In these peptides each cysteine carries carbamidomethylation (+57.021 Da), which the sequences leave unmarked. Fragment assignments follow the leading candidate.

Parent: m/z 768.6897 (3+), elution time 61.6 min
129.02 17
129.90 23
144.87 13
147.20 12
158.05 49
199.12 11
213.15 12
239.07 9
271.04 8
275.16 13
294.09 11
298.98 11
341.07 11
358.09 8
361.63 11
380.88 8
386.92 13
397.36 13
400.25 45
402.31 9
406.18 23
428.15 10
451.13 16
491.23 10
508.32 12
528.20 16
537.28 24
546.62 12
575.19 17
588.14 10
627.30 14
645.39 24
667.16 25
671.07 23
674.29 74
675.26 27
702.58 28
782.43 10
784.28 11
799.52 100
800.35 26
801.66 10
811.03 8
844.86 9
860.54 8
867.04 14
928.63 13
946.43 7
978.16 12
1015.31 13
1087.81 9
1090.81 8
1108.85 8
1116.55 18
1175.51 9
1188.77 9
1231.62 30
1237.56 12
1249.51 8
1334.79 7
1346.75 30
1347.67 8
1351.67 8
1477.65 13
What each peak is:
ion	m/z
y6	702.58
y7	799.52
y8	928.63
y9 2+	508.32
y10	1116.55
y11	1231.62
y12	1346.75
b3	428.15
b4	575.19
b6 2+	406.18
b8 2+	537.28
b10 2+	645.39
y1-NH3	158.05
y3-NH3	358.09
y7-NH3	782.43
a1	129.02
a3	400.25
b5 or y12 2+	674.29
y7 isotope	800.35
y12 isotope	1347.67
Call: [Acetyl]-NRDFVHFDDTSEPPTETVR
Estimated probability: 60%
Measured neutral mass: 2303.047 Da

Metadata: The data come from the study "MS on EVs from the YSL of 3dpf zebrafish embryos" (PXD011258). The sample is from Danio rerio. Cleavage enzyme: trypsin. Fragmentation was carried out by HCD, with LTQ Orbitrap as the instrument. Expect fragment mass errors of up to 0.5 m/z.